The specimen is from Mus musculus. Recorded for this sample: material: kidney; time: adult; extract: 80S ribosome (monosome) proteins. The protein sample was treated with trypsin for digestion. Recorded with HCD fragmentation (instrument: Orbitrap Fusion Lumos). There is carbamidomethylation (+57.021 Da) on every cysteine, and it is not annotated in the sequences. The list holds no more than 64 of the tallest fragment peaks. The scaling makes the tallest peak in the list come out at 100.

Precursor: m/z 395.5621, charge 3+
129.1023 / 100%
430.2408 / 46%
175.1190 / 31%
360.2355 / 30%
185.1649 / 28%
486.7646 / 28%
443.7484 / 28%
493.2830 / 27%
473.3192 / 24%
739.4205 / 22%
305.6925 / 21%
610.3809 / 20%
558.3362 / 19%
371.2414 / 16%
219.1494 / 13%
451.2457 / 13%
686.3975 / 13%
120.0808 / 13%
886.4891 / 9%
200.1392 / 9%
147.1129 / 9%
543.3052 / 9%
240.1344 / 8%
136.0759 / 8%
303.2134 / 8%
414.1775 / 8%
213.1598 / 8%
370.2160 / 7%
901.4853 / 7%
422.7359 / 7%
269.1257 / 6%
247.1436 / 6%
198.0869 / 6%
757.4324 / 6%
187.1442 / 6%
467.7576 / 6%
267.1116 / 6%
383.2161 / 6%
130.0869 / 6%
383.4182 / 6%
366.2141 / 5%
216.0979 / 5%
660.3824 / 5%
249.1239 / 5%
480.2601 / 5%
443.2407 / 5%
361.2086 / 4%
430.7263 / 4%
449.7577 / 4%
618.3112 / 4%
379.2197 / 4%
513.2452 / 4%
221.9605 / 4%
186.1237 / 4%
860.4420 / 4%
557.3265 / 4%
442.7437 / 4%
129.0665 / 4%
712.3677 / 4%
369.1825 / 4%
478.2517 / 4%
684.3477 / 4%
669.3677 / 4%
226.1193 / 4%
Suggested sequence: VLAGSAQKPASR, 99%
Chemical formula: C50H89N17O16; Explained intensity: 35%; Backbone bonds with an ion: 9 of 11; Measured neutral mass: 1183.664 Da
Annotation:
129.1023 / 100% [unassigned]
430.2408 / 46% [y4]
175.1190 / 31% [y1]
360.2355 / 30% [unassigned]
185.1649 / 28% [a2]
486.7646 / 28% [y10^2]
443.7484 / 28% [unassigned]
493.2830 / 27% [unassigned]
473.3192 / 24% [unassigned]
739.4205 / 22% [y7-H2O]
305.6925 / 21% [unassigned]
610.3809 / 20% [unassigned]
558.3362 / 19% [y5]
371.2414 / 16% [unassigned]
219.1494 / 13% [unassigned]
451.2457 / 13% [y9^2]
686.3975 / 13% [y6]
120.0808 / 13% [unassigned]
886.4891 / 9% [unassigned]
200.1392 / 9% [unassigned]
147.1129 / 9% [unassigned]
543.3052 / 9% [y11^2]
240.1344 / 8% [unassigned]
136.0759 / 8% [unassigned]
303.2134 / 8% [unassigned]
414.1775 / 8% [unassigned]
213.1598 / 8% [b2]
370.2160 / 7% [y7-H2O^2]
901.4853 / 7% [y9]
422.7359 / 7% [y8^2]
269.1257 / 6% [unassigned]
247.1436 / 6% [unassigned]
198.0869 / 6% [internal AGS-H2O]
757.4324 / 6% [y7]
187.1442 / 6% [unassigned]
467.7576 / 6% [unassigned]
267.1116 / 6% [unassigned]
383.2161 / 6% [unassigned]
130.0869 / 6% [unassigned]
383.4182 / 6% [unassigned]
366.2141 / 5% [unassigned]
216.0979 / 5% [internal AGS]
660.3824 / 5% [unassigned]
249.1239 / 5% [unassigned]
480.2601 / 5% [unassigned]
443.2407 / 5% [unassigned]
361.2086 / 4% [unassigned]
430.7263 / 4% [unassigned]
449.7577 / 4% [unassigned]
618.3112 / 4% [unassigned]
379.2197 / 4% [y7^2]
513.2452 / 4% [unassigned]
221.9605 / 4% [unassigned]
186.1237 / 4% [unassigned]
860.4420 / 4% [unassigned]
557.3265 / 4% [unassigned]
442.7437 / 4% [unassigned]
129.0665 / 4% [unassigned]
712.3677 / 4% [unassigned]
369.1825 / 4% [unassigned]
478.2517 / 4% [y10-NH3^2]
684.3477 / 4% [unassigned]
669.3677 / 4% [y6-NH3]
226.1193 / 4% [unassigned]